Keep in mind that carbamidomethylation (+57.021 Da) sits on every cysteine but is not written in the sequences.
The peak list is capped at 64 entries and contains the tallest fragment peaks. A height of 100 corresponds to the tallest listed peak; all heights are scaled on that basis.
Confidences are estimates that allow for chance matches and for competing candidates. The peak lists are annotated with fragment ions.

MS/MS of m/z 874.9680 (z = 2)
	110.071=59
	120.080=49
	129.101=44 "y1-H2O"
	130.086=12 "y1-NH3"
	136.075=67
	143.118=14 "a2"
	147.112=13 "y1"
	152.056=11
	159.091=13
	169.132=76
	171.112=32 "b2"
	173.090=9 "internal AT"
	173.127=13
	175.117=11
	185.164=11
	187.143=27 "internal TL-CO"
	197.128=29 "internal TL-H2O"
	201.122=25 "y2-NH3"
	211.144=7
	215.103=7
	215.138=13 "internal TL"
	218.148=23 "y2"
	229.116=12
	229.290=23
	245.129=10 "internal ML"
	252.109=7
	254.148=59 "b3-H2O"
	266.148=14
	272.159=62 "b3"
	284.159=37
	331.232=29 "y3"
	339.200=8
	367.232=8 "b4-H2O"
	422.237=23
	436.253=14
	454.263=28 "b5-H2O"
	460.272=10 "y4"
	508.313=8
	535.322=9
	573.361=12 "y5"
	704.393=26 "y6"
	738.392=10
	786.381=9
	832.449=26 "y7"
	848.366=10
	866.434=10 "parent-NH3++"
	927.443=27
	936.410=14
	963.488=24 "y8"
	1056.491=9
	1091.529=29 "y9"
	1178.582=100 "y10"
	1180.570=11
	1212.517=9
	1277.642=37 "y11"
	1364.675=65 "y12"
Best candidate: VATLSVSQMQMLEIAK (firm, 99%)
Molecular formula: C75H133N19O24S2 | Calculated mass: 1747.9212 Da | Explained intensity: 57% | Protein match: Galactose/methyl galactoside import ATP-binding protein MglA (mglA, Q9KSD1) | Species: Vibrio cholerae | Precursor neutral mass: 1747.921 Da | Residues whose order the peaks leave open: V1-A2

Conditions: The sample analysed here came from Vibrio cholerae O1 biovar El Tor str. N16961. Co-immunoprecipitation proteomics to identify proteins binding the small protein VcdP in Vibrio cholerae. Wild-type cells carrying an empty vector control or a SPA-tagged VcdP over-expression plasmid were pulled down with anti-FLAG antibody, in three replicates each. Sample details: material: cell lysate immunoprecipitate; genotype: wild type with SPA-tagged vcdP over-expression plasmid; treatment: anti-FLAG pull-down; medium: LB; time: mid-log phase. Digested with trypsin. Tandem mass spectra were obtained on Q Exactive Plus by means of HCD fragmentation.